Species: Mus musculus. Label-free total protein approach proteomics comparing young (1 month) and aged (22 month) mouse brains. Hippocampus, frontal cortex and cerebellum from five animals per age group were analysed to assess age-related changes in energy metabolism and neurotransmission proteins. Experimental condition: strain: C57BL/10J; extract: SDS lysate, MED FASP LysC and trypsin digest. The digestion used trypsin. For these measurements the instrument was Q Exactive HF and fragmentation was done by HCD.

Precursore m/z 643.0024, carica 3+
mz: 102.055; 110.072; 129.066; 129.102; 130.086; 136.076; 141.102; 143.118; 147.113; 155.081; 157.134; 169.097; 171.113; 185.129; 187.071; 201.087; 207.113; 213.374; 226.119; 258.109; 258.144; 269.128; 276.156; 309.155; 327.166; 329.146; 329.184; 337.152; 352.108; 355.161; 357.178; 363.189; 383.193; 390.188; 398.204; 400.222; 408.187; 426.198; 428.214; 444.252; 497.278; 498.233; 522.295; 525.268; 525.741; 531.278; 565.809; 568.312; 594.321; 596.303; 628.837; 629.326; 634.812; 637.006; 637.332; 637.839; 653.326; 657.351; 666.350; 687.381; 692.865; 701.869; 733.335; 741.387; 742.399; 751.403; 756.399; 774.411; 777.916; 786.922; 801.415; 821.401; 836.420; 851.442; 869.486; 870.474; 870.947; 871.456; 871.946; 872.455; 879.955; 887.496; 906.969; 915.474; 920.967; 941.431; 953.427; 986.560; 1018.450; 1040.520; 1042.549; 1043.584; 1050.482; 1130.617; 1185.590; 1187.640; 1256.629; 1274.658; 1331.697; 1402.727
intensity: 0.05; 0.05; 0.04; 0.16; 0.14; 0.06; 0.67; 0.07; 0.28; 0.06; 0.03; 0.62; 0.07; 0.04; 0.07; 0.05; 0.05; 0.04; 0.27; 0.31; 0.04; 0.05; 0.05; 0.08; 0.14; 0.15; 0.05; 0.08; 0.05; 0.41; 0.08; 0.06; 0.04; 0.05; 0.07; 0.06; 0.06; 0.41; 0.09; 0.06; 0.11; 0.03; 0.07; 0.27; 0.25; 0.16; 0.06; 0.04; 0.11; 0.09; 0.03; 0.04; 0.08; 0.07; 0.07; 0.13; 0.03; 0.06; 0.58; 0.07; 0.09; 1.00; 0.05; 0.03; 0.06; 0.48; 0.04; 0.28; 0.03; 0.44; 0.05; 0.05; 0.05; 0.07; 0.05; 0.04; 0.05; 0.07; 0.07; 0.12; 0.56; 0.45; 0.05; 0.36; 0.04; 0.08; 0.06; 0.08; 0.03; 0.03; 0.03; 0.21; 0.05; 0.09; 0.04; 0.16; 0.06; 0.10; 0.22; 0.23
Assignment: PAGEAVAGSGSGVLSRPASEK
How sure: firm
Not ruled out: -
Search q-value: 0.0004
Species: Mus musculus
Assigned peaks: {"Imm-E": 102.055, "int. AG": 129.066, "y1-H2O": 129.102, "y1-NH3": 130.086, "a2": 141.102, "int. AV-CO": 143.118, "y1": 147.113, "b2": 169.097, "int. AV": 171.113, "int. GE": 187.071, "int. EA": 201.087, "b3": 226.119, "int. AGE": 258.109, "y2-H2O": 258.144, "y2": 276.156, "a4": 327.166, "int. AGEA": 329.146, "b4-H2O": 337.152, "b4": 355.161, "int. GEAV": 357.178, "y3": 363.189, "a5": 398.204, "b5-H2O": 408.187, "b5": 426.198, "y8^2": 444.252, "y10^2": 522.295, "b6": 525.268, "y5": 531.278, "y11^2": 565.809, "a7": 568.312, "y12^2": 594.321, "b7": 596.303, "y13-H2O^2": 628.837, "y13-NH3^2": 629.326, "precursor-NH3^3": 637.332, "y13^2": 637.839, "b8": 653.326, "y14-H2O^2": 657.351, "y14^2": 666.350, "y6": 687.381, "y15-H2O^2": 692.865, "y15^2": 701.869, "y16-H2O^2": 742.399, "y16^2": 751.403, "y7-H2O": 756.399, "y7": 774.411, "y17-H2O^2": 777.916, "y17^2": 786.922, "y18^2": 851.442, "y8-H2O": 869.486, "y8-NH3": 870.474, "y19-H2O^2": 870.947, "y19-H2O^2+i": 871.456, "y19^2": 879.955, "y8": 887.496, "y20^2": 915.474, "b12": 941.431, "y9": 986.560, "y10": 1043.584, "y11": 1130.617, "y12": 1187.640, "y14": 1331.697, "y15": 1402.727}